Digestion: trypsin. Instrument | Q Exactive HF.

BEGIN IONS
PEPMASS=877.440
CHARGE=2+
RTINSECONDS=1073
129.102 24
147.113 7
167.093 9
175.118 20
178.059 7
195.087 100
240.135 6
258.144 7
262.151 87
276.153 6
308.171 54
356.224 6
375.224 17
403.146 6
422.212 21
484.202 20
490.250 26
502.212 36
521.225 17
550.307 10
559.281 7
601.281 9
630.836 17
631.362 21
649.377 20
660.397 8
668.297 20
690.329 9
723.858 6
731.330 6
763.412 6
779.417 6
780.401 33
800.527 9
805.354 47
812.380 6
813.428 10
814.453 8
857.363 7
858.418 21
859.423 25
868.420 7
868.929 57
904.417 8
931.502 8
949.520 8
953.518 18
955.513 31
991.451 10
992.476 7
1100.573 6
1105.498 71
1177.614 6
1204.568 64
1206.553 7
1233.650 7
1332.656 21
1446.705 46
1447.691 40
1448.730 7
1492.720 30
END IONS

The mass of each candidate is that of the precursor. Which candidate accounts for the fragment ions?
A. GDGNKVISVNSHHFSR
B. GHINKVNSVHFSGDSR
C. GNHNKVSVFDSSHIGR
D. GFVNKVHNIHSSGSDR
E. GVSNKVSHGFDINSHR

GHINKVNSVHFSGDSR, candidate B. Ion matches (b and y): 3 for A, 22 for B, 1 for C, 4 for D and 1 for E.

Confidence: 0.99
Annotated peaks: 175.12 = y(1) | 262.15 = y(2) | 521.23 = y(5) | 668.30 = y(6) | 805.35 = y(7) | 904.42 = y(8) | 991.45 = y(9) | 1105.50 = y(10) | 1204.57 = y(11) | 1332.66 = y(12) | 1446.71 = y(13) | 723.86 = y(13)²⁺ | 780.40 = y(14)²⁺ | 195.09 = b(2) | 308.17 = b(3) | 422.21 = b(4) | 550.31 = b(5) | 649.38 = b(6) | 763.41 = b(7) | 949.52 = b(9) | 1233.65 = b(11) | 1492.72 = b(14) | 631.36 = b(6)-H2O | 931.50 = b(9)-H2O | 167.09 = a(2) | 868.42 = parent-H2O²⁺ | 868.93 = parent-NH3²⁺